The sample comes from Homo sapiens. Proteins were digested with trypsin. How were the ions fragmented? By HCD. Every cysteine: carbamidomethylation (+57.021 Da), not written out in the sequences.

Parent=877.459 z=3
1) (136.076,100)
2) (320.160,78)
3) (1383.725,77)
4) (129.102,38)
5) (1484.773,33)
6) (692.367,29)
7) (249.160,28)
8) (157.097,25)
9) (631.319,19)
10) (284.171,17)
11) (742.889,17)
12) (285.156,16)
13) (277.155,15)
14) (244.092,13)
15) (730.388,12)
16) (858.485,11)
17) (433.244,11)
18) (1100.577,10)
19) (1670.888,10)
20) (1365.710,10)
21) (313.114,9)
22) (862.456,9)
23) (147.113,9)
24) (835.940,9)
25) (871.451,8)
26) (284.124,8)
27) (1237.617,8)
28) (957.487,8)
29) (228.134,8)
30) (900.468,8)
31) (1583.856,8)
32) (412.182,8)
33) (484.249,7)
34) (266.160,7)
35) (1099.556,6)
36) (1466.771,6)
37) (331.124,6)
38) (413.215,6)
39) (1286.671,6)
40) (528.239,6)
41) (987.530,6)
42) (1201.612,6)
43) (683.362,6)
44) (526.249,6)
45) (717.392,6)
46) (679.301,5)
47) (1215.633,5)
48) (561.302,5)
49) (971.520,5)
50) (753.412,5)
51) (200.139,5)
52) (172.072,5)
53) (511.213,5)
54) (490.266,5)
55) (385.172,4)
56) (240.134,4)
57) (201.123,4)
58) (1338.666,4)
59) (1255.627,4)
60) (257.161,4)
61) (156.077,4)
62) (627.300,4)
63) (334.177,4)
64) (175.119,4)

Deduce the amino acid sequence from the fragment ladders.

The precursor appears at m/z 877.459 with charge 3+; its neutral mass is 2629.355 Da.

y series (read from the C-terminus; start 19.018, water plus a proton):
y1 147.113: +128.095 = K
y2 284.171: +137.058 = H
y3 413.215: +129.044 = E
y4 484.249: +71.034 = A
y5 631.319: +147.070 = F
y6 730.388: +99.069 = V
y7 858.485: +128.097 = K
y8 987.530: +129.045 = E
y10 1215.633: +228.103 = a gap (could be D + L/I, or E + V, or M + P, or N + N, in either order)
y11 1286.671: +71.038 = A
y12 1383.725: +97.054 = P
y13 1484.773: +101.048 = T
y15 1670.888: +186.115 = a gap (could be S + V, in either order)
MH+ - last y ion: 959.47 = an open gap

The b series is read from the N-terminus and starts from a proton (1.007):
b(n) 157.097: +156.090 = a gap (could be R, or G + V, in either order)
b(n) 320.160: +163.063 = Y
b(n) 433.244: +113.084 = L/I
b(n) 490.266: +57.022 = G
b(n) 717.392: +227.126 = a gap (could be A + R, or L/I + N, or Q + V, in either order)

Joining the ladders at b 717.392 and y 1670.888: 243.09 = a gap (could be D + Q, or E + N, or G + W, in either order)

The steps fix {156.090}YLG{227.126}{243.09}{186.115}TPA{228.103}EKVFAEHK, where a mass stands for residues that they leave open. Each L may be isoleucine.

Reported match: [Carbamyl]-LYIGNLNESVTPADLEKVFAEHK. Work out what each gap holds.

Gap 156.090 -> [Carbamyl]-L (156.090)
Gap 227.126 -> NL (227.127)
Gap 243.09 -> NE (243.086)
Gap 186.115 -> SV (186.100)
Gap 228.103 -> DL (228.111)
Peptide mass: 2629.339 Da (calculated).

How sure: 99%
Assignments:
  129.10 a_1
  136.08 Imm-Y
  147.11 y_1
  157.10 b_1
  172.07 internal GN
  200.14 internal NL-CO
  201.12 internal VT
  228.13 internal NL
  244.09 internal NE
  249.16 internal YI-CO
  266.16 y_2-H2O
  277.16 internal YI
  284.12 internal PAD
  284.17 y_2
  285.16 internal IGN
  313.11 internal NES-H2O
  320.16 b_2
  331.12 internal NES
  334.18 internal YIG
  385.17 internal TPAD
  413.22 y_3
  433.24 b_3
  484.25 y_4
  490.27 b_4
  526.25 internal PADLE
  631.32 y_5
  683.36 y_12-H2O²⁺
  692.37 y_12²⁺
  717.39 b_6
  730.39 y_6
  742.89 y_13²⁺
  835.94 y_15²⁺
  858.49 y_7
  871.45 precursor-H2O³⁺
  900.47 y_16²⁺
  957.49 y_17²⁺
  987.53 y_8
  1099.56 y_20²⁺
  1100.58 b_20-H2O²⁺
  1215.63 y_10
  1286.67 y_11
  1365.71 y_12-H2O
  1383.73 y_12
  1466.77 y_13-H2O
  1484.77 y_13
  1670.89 y_15